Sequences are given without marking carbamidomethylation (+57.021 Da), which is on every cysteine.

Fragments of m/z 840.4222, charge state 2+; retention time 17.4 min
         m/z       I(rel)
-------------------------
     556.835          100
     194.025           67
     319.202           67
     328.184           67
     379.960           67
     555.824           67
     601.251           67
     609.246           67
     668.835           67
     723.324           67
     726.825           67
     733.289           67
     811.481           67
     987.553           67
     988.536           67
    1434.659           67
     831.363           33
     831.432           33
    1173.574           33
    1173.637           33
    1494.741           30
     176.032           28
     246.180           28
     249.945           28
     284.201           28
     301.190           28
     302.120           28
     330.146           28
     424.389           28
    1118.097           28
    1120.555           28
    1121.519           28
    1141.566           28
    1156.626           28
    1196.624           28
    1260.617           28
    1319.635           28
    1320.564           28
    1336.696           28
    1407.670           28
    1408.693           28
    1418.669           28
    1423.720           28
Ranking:
1) NAASYWQDGKVVDVK 99%
Chemical formula: C75H114N20O24
Matched intensity: 23%
Cleavages seen: 8 of 14
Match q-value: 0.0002
Measured neutral mass: 1678.830 Da
Stretches of unproven order: N1-A2, Q7-K10, V14-K15
Marked peaks: 246.180 is y2; 668.835 is y11^2; 831.432 is parent-H2O^2; 987.553 is y9; 1121.519 is b10; 1173.637 is y10; 1319.635 is b12; 1336.696 is y11; 1423.720 is y12; 1434.659 is b13; 1494.741 is y13

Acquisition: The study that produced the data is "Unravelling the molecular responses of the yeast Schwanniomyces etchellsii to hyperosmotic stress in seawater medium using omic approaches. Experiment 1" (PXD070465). Recorded for this sample: organism: Schwanniomyces etchellsii; strain: CECT 11406; material: yeast cells. Proteins were proteolysed with trypsin. Instrument: TripleTOF 6600+.